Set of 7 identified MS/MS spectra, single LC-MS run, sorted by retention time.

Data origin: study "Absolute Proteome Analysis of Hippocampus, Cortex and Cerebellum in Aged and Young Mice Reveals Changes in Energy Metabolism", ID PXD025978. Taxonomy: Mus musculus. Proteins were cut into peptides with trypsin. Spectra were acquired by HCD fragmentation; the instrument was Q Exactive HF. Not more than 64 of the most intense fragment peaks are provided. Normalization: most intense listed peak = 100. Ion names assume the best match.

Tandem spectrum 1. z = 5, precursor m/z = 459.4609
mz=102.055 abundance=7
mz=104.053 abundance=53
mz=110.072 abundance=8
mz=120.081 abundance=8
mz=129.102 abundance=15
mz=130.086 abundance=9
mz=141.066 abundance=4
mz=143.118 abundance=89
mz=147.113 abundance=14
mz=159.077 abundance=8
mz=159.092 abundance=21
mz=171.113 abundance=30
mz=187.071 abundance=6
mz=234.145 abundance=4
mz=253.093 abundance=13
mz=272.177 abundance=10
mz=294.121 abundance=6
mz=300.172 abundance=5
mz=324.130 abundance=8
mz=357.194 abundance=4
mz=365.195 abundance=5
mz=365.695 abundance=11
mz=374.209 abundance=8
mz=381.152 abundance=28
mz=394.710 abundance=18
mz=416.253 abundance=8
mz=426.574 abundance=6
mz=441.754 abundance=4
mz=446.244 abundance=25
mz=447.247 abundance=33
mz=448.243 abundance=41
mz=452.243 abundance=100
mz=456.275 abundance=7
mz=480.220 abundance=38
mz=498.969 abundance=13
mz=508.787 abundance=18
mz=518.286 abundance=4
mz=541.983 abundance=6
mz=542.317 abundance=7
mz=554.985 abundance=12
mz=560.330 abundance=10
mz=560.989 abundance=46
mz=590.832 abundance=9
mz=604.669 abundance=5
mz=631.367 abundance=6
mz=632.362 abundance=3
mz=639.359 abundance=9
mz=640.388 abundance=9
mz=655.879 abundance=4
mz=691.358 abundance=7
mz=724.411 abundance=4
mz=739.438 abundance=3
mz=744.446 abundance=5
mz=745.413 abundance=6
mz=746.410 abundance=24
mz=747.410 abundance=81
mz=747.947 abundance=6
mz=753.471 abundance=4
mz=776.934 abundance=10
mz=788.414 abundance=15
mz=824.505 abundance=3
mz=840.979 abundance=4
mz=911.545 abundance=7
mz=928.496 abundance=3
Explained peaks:
m/z 147.113: y1
m/z 518.286: y4
m/z 631.367: y5
m/z 744.446: y6
m/z 590.832: y10^2
m/z 639.359: y11^2
m/z 426.574: y11^3
m/z 452.243: b7^2
m/z 508.787: b8^2
m/z 129.102: y1-H2O
m/z 130.086: y1-NH3
m/z 102.055: immonium E
m/z 110.072: immonium H
Call: IRQRYADLPGELHIIELEK
ID confidence: 90%
Looks chimeric with: DHAGVMGESNRLLSALIRHSK (5+), giving y2 234.145, b2 253.093, b3 324.130, b4 381.152, b5 480.220, y5 640.388, y6 753.471, y7 824.505, y8 911.545

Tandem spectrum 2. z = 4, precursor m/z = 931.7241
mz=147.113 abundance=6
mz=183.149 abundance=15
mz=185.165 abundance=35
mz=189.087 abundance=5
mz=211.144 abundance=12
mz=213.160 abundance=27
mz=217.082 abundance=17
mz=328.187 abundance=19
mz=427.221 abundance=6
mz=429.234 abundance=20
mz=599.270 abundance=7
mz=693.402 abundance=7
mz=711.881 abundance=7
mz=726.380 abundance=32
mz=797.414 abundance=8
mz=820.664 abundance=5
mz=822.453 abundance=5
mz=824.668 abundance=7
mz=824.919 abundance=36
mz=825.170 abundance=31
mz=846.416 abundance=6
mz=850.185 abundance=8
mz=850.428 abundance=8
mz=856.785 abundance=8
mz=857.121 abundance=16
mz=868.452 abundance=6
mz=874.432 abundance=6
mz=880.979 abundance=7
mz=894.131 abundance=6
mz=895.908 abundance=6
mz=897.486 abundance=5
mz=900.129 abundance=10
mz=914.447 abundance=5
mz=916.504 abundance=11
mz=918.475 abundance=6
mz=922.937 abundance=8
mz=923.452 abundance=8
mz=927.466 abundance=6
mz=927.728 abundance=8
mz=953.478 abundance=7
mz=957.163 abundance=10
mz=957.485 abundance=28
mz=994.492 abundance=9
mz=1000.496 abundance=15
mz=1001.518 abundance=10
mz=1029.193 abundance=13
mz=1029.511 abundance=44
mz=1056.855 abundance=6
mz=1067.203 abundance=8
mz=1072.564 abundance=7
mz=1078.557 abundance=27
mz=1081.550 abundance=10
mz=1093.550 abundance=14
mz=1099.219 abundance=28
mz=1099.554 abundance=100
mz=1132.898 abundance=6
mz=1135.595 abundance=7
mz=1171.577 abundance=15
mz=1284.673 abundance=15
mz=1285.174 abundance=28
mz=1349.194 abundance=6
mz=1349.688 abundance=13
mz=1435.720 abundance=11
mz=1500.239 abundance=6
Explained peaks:
m/z 147.113: y1
m/z 693.402: y6
m/z 822.453: y7
m/z 953.478: y8
m/z 1081.550: y9
m/z 1078.557: y19^2
m/z 1284.673: y23^2
m/z 856.785: y23^3
m/z 1349.194: y24^2
m/z 1099.219: y30^3
m/z 1132.898: y31^3
m/z 213.160: b2
m/z 328.187: b3
m/z 429.234: b4
m/z 185.165: a2
m/z 927.466: p-NH3^4
m/z 427.221: internal-LDTP
m/z 599.270: internal-PLSEGD
m/z 857.121: y23^3 13C
m/z 1099.554: y30^3 13C
m/z 1285.174: y23^2 13C
m/z 1349.688: y24^2 13C
Call: VLDTPLSEGDEPTTLPAQRDLGHTVQMEGYLGRK
ID confidence: 90%

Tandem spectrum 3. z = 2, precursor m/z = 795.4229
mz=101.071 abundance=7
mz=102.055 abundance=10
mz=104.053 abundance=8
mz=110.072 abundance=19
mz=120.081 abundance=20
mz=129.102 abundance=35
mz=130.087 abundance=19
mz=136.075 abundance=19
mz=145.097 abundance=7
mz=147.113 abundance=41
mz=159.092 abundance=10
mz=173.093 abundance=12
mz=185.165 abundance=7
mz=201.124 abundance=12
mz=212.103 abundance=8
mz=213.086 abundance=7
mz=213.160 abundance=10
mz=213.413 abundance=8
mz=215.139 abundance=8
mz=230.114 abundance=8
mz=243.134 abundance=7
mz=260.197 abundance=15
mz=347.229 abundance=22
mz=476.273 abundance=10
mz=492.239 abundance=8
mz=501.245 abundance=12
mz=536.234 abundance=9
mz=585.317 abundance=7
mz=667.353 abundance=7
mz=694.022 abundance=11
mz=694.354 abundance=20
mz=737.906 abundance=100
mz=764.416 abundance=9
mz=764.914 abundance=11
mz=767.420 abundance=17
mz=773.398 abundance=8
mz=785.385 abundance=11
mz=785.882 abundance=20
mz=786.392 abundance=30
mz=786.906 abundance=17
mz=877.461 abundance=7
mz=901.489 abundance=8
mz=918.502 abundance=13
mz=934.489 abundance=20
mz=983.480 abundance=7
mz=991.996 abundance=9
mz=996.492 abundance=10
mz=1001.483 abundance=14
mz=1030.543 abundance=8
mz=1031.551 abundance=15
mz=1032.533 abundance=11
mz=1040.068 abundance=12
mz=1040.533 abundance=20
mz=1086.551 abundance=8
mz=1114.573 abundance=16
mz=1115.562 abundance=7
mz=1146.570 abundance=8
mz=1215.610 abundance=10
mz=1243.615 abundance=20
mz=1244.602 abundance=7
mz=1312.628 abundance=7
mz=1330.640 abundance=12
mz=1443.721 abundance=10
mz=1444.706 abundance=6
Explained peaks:
m/z 147.113: y1
m/z 260.197: y2
m/z 347.229: y3
m/z 476.273: y4
m/z 737.906: y12^2
m/z 786.392: b6
m/z 1001.483: b8
m/z 501.245: b8^2
m/z 1114.573: b9
m/z 1243.615: b10
m/z 1330.640: b11
m/z 1443.721: b12
m/z 129.102: y1-H2O
m/z 130.087: y1-NH3
m/z 983.480: b8-H2O
m/z 492.239: b8-H2O^2
m/z 1312.628: b11-H2O
m/z 1215.610: a10
m/z 786.906: p-NH3^2
m/z 201.124: internal-SI
m/z 215.139: internal-TI
m/z 243.134: internal-IE
m/z 101.071: immonium Q
m/z 102.055: immonium E
m/z 159.092: immonium W
Call: DWRQSINTIESLK
ID confidence: 99%

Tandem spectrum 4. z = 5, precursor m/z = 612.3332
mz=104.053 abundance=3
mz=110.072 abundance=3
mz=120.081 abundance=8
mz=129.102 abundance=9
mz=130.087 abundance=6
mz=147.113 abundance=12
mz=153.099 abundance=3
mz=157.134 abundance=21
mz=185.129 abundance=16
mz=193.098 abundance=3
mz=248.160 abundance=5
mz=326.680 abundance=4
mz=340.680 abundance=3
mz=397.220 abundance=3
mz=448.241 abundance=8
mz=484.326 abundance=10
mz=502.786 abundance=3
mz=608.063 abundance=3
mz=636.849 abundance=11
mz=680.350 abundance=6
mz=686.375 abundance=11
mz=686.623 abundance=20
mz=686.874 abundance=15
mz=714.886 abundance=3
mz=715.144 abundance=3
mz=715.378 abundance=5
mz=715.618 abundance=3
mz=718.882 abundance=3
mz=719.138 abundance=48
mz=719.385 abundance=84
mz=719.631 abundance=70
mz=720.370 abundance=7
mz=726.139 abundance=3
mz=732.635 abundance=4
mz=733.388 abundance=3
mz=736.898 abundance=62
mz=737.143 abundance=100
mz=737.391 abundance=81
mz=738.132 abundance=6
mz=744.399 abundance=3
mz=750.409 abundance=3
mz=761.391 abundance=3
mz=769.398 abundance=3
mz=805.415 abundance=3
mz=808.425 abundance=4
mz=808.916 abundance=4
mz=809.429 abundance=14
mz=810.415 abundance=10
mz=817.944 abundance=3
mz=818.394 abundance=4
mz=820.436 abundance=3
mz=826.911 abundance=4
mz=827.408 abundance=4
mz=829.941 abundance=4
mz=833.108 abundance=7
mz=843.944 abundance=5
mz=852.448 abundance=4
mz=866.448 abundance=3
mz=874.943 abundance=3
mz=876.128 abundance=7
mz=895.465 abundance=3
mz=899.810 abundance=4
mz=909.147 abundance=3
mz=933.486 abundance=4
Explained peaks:
m/z 147.113: y1
m/z 248.160: y2
m/z 448.241: y4
m/z 636.849: y12^2
m/z 686.375: y13^2
m/z 750.409: y15^2
m/z 185.129: b2
m/z 744.399: b14^2
m/z 808.425: b16^2
m/z 843.944: b17^2
m/z 129.102: y1-H2O
m/z 130.087: y1-NH3
m/z 157.134: a2
m/z 104.053: immonium M
m/z 120.081: immonium F
m/z 686.874: y13^2 13C
Call: IAMGAFDRTRPTVAAGAVGLAQRALDEATK
ID confidence: 90%

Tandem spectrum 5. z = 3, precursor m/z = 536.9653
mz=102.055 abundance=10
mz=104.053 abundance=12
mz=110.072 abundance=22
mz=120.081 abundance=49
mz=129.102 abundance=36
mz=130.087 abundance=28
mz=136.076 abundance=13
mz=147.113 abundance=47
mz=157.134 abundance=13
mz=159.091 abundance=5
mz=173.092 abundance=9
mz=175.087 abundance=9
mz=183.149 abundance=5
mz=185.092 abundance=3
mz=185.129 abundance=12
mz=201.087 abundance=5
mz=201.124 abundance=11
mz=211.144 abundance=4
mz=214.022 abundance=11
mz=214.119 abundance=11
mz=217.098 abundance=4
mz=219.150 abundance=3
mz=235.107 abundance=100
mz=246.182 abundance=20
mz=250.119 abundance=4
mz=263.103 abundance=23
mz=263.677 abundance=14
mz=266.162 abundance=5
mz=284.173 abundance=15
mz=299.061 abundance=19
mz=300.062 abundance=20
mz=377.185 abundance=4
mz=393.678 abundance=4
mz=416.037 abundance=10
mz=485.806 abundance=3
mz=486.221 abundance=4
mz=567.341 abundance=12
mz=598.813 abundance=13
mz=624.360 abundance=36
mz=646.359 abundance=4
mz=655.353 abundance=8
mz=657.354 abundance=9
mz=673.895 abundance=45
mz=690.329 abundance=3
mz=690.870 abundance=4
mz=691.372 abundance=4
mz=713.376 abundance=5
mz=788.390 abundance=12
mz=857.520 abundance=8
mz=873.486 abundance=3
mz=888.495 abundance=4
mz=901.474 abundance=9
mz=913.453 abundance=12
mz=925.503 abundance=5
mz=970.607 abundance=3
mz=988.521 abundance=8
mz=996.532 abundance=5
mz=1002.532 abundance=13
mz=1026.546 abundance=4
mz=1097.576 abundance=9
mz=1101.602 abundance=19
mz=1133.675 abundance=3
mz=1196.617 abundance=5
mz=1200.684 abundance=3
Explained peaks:
m/z 147.113: y1
m/z 246.182: y2
m/z 857.520: y7
m/z 970.607: y8
m/z 485.806: y8^2
m/z 1133.675: y9
m/z 567.341: y9^2
m/z 624.360: y10^2
m/z 673.895: y11^2
m/z 263.103: b2
m/z 129.102: y1-H2O
m/z 130.087: y1-NH3
m/z 235.107: a2
m/z 214.119: internal-VN
m/z 377.185: internal-VNY
m/z 102.055: immonium E
m/z 120.081: immonium F
m/z 136.076: immonium Y
Call: DFVNYLVRINEVK
ID confidence: 99%
Looks chimeric with: VQRAVCMLSNTTAIAEAWARLDHK (5+), giving y2 284.173, b6 657.354, b7 788.390, b8 901.474, y7 925.503, y8 996.532, y10 1196.617

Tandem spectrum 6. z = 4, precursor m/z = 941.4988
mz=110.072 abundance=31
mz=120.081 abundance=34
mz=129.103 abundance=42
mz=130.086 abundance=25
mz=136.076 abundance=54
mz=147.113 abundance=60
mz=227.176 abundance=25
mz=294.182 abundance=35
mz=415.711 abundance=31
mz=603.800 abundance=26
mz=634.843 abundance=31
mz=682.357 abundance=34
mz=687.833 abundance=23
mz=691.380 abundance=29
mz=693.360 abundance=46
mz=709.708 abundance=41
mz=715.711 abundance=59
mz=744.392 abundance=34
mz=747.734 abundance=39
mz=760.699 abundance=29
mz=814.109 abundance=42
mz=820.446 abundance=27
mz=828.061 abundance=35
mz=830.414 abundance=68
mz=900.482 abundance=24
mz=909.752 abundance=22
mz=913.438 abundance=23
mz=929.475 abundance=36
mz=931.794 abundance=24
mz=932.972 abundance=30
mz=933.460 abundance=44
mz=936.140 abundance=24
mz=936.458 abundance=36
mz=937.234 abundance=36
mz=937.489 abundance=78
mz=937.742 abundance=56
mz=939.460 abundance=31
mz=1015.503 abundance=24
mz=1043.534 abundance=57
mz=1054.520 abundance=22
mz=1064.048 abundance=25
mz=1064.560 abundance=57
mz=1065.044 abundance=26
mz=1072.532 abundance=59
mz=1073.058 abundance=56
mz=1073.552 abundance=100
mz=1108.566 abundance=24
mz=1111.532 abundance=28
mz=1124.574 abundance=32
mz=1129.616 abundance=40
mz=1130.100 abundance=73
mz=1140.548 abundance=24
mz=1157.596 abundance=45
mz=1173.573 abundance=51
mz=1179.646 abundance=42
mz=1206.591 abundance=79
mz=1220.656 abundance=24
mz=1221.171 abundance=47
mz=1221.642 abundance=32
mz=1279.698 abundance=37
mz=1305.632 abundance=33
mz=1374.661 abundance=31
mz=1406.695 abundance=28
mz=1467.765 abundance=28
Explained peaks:
m/z 147.113: y1
m/z 294.182: y2
m/z 693.360: y6
m/z 830.414: y7
m/z 415.711: y7^2
m/z 929.475: y8
m/z 1043.534: y9
m/z 1206.591: y10
m/z 603.800: y10^2
m/z 1406.695: y12
m/z 1305.632: b12
m/z 1073.058: b20^2
m/z 715.711: b20^3
m/z 1129.616: b21^2
m/z 129.103: y1-H2O
m/z 130.086: y1-NH3
m/z 744.392: y13-H2O^2
m/z 1064.048: b20-H2O^2
m/z 1064.560: b20-NH3^2
m/z 1220.656: b23-H2O^2
m/z 1221.171: b23-NH3^2
m/z 937.234: p-NH3^4
m/z 110.072: immonium H
m/z 120.081: immonium F
m/z 136.076: immonium Y
m/z 937.489: p-NH3^4 13C
m/z 937.742: p-NH3^4 13C2
m/z 1073.552: b20^2 13C
Call: EIAIHIGDRDNAVRNAALNTIVTVYNVHGDQVFK
ID confidence: 90%

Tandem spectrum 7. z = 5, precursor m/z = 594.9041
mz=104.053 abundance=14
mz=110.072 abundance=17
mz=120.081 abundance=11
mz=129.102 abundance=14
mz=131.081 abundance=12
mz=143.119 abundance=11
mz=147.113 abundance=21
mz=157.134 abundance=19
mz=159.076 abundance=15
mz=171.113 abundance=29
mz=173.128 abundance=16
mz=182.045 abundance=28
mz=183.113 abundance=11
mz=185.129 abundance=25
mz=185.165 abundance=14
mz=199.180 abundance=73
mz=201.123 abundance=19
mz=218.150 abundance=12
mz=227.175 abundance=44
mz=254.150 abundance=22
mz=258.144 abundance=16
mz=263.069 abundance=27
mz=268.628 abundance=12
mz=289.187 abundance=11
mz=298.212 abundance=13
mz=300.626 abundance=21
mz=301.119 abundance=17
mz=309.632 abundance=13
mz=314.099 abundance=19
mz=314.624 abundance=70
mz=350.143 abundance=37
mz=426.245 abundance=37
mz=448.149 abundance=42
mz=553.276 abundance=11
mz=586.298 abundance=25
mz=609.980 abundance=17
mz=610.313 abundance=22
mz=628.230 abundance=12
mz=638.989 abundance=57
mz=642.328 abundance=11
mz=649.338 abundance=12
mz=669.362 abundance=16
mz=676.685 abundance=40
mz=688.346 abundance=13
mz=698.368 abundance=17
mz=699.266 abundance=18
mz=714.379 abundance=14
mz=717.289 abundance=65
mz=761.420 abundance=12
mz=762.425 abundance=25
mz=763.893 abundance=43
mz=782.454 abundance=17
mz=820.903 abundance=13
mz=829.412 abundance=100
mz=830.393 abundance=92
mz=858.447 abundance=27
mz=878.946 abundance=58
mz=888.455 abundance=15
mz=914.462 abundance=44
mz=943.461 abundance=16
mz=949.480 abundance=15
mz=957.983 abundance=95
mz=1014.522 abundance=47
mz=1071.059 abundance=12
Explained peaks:
m/z 147.113: y1
m/z 218.150: y2
m/z 289.187: y3
m/z 426.245: y4
m/z 688.346: y6
m/z 858.447: y8
m/z 698.368: y12^2
m/z 763.893: y13^2
m/z 829.412: y14^2
m/z 553.276: y14^3
m/z 878.946: y15^2
m/z 586.298: y15^3
m/z 914.462: y16^2
m/z 609.980: y16^3
m/z 957.983: y17^2
m/z 638.989: y17^3
m/z 1014.522: y18^2
m/z 676.685: y18^3
m/z 1071.059: y19^2
m/z 714.379: y19^3
m/z 263.069: b2
m/z 448.149: b4
m/z 717.289: b7
m/z 943.461: b9
m/z 129.102: y1-H2O
m/z 201.123: y2-NH3
m/z 820.903: y14-NH3^2
m/z 131.081: internal-SA-CO
m/z 143.119: internal-AV-CO
m/z 157.134: internal-AL-CO
m/z 159.076: internal-SA
m/z 171.113: internal-AV
m/z 185.129: internal-AL
m/z 199.180: internal-LL-CO
m/z 227.175: internal-LL
m/z 258.144: internal-SAV
m/z 298.212: internal-ALL
m/z 104.053: immonium M
m/z 110.072: immonium H
m/z 120.081: immonium F
m/z 610.313: y16^3 13C
Call: DM(ox)ANPTALLLSAVMMLRHMGLFDHAAK
ID confidence: 99%